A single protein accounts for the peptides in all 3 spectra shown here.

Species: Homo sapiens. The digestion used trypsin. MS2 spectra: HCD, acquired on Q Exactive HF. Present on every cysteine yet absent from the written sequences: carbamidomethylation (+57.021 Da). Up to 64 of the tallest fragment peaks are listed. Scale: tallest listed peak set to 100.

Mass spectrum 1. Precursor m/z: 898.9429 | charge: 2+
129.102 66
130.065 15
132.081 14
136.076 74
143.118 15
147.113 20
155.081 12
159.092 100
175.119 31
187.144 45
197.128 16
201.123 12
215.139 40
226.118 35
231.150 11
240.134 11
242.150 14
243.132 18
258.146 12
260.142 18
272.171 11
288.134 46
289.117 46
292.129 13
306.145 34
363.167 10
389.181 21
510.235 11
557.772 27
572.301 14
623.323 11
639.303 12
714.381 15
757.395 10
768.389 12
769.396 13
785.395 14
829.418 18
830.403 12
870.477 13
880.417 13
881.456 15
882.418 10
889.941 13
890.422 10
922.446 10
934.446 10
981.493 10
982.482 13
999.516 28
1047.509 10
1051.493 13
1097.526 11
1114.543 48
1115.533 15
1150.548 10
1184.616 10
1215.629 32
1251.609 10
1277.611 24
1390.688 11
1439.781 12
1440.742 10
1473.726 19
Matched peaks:
mz,ion
306.145,y2
215.139,b2
714.381,b6
829.418,b7
999.516,b9
1114.543,b10
557.772,b10^2
1277.611,b11
639.303,b11^2
1390.688,b12
288.134,y2-18
389.181,y3-18
197.128,b2-18
981.493,b9-18
982.482,b9-17
1097.526,b10-17
1473.726,b13-18
830.403,b14-18^2
187.144,a2
889.941,precursor-18^2
890.422,precursor-17^2
243.132,internal IE
136.076,imm(Y)
159.092,imm(W)
Hits:
1. TIENKQDAVDYLTWT: very high, 99%

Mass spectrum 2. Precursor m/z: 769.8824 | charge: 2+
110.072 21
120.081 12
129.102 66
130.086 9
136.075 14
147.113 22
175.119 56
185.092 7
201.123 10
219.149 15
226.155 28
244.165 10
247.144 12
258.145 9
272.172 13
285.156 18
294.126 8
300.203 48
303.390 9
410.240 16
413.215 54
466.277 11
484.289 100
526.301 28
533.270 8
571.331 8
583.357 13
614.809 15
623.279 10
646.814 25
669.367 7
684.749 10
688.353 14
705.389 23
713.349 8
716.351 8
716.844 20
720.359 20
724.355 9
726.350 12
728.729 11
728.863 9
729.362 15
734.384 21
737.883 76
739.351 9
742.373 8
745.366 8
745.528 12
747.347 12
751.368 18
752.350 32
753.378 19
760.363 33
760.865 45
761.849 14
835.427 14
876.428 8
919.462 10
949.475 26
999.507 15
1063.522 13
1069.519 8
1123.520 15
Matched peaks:
mz,ion
175.119,y1
919.462,y7
1063.522,y9
646.814,y11^2
720.359,y12^2
247.144,b2
533.270,b5
571.331,y5-64
688.353,y12-64^2
739.351,b7-18
219.149,a2
737.883,precursor-64^2
760.865,precursor-18^2
110.072,imm(H)
120.081,imm(F)
Hits:
1. VFTQGSHFM(+15.99)ANKR: very high, 99%

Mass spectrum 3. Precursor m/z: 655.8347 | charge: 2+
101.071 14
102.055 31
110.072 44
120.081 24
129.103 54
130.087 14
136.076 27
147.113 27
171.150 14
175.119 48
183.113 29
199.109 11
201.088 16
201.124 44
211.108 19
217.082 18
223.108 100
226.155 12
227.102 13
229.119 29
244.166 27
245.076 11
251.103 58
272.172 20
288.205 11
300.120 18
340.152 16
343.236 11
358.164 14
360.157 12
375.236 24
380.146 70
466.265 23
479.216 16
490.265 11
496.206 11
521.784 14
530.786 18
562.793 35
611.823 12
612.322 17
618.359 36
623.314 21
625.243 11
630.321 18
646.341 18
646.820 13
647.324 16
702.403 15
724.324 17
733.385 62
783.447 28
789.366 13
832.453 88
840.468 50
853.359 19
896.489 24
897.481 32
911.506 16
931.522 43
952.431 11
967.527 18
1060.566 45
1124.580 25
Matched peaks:
mz,ion
175.119,y1
288.205,y2
375.236,y3
490.265,y4
618.359,y5
733.385,y6
832.453,y7
931.522,y8
466.265,y8^2
1060.566,y9
530.786,y9^2
612.322,y10^2
251.103,b2
380.146,b3
479.216,b4
521.784,y9-18^2
223.108,a2
647.324,precursor-17^2
183.113,internal SI-18
201.124,internal SI
211.108,internal EV-18
229.119,internal EV
102.055,imm(E)
136.076,imm(Y)
Hits:
1. SYEVVDKDSIR: very high, 99%

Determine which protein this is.
U5 small nuclear ribonucleoprotein 200 kDa helicase (SNRNP200, O75643).